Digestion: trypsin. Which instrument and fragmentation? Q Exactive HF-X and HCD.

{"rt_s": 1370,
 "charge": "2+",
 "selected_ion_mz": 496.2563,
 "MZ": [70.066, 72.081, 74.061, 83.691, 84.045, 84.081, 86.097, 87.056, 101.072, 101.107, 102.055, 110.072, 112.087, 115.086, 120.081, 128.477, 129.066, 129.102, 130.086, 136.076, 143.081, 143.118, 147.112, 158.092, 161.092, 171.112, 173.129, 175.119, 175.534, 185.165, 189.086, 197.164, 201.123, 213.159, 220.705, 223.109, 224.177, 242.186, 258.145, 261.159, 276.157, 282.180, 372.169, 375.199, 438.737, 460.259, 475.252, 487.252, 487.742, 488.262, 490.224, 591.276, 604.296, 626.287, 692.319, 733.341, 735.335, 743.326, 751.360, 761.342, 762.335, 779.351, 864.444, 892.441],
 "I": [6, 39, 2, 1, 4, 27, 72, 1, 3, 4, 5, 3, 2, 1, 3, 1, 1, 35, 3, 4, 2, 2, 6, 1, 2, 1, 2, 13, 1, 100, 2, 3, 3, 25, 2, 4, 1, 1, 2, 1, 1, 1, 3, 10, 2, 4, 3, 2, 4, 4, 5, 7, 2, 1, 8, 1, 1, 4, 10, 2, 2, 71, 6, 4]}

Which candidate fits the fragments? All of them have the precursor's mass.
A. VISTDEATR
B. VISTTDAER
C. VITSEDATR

Option B, VISTTDAER.

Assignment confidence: 0.99
Peak annotations:
mz,ion
175.119,y1
375.199,y3
490.224,y4
591.276,y5
692.319,y6
779.351,y7
892.441,y8
213.159,b2
158.092,y1-NH3
761.342,y7-H2O
282.180,b3-H2O
185.165,a2
487.252,prec-H2O^2+
487.742,prec-NH3^2+
161.092,internal ST-CO
173.129,internal IS-CO
189.086,internal ST
201.123,internal IS
72.081,V immonium
74.061,T immonium
84.045,E-H2O immonium
86.097,L/I immonium
102.055,E immonium
112.087,R-NH3 immonium